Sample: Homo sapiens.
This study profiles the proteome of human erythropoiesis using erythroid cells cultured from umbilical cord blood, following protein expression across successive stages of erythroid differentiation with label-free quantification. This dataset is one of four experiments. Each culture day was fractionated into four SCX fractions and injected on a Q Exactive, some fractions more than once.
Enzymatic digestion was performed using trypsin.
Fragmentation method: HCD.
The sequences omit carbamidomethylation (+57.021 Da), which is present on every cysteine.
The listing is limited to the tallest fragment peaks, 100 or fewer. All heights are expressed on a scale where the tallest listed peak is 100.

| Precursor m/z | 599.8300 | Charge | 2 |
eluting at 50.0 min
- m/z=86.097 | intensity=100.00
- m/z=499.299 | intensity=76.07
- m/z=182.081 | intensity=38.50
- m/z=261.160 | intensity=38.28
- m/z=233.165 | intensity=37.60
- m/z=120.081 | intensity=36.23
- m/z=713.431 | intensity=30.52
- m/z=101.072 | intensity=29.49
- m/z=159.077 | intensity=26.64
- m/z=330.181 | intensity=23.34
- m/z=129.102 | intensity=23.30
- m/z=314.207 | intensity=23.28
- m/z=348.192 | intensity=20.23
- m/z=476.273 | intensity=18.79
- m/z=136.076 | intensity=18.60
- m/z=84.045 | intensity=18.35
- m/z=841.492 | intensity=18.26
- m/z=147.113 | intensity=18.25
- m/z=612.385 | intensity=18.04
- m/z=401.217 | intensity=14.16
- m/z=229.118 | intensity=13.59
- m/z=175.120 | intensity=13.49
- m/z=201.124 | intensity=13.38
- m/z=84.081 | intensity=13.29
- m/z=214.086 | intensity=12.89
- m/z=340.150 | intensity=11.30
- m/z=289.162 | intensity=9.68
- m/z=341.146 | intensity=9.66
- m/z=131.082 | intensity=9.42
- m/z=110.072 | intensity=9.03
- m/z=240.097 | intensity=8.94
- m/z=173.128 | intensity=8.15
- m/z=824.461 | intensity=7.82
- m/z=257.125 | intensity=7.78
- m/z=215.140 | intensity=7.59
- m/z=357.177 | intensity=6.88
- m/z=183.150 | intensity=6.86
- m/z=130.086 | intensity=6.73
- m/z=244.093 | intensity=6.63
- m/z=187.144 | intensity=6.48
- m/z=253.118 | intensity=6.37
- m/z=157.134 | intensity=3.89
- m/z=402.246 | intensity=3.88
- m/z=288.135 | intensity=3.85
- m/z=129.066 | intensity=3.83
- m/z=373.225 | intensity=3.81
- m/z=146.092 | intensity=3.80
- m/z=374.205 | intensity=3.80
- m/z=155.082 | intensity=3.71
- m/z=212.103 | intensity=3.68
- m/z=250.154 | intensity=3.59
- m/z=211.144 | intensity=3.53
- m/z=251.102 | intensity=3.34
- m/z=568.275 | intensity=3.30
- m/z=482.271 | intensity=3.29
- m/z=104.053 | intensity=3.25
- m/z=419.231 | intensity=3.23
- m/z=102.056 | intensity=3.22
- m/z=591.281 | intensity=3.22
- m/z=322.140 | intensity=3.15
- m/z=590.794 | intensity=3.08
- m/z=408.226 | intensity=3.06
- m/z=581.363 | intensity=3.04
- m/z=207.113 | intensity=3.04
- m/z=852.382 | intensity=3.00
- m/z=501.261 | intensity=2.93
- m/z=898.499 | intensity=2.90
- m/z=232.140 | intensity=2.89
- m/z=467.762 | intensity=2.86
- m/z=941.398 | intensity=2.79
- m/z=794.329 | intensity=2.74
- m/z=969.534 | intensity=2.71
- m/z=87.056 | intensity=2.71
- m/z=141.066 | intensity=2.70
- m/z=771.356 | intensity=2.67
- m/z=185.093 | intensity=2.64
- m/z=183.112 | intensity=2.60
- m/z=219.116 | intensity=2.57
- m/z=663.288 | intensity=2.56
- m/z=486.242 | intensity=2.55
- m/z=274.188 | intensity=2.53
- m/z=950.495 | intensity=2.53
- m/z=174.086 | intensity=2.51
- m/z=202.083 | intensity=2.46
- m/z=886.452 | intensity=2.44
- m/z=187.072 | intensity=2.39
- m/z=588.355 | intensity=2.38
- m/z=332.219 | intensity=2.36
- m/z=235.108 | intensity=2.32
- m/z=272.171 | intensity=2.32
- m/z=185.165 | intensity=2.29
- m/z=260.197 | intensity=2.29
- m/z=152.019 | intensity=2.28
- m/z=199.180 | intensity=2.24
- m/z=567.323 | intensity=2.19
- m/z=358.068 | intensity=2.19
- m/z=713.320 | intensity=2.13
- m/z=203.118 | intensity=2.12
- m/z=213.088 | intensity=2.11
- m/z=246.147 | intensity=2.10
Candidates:
- LDQQTLPLGGR at M+1 (fairly confident)
Observed mass: 1197.645 Da (M+1 peak) | Stretches of unproven order: L1-D2
Explained peaks: {"y1": 175.12, "y2": 232.14, "y3": 289.16, "y4": 402.25, "y5": 499.30, "y5++": 250.15, "y6": 612.39, "y7": 713.43, "y8": 841.49, "b2": 229.12, "b3": 357.18, "y5-NH3": 482.27, "y8-NH3": 824.46, "y9-H2O++": 476.27, "b3-NH3": 340.15, "b5-H2O": 568.28, "a2": 201.12, "immonium Q-NH3": 84.05, "immonium L/I": 86.10, "immonium Q": 101.07}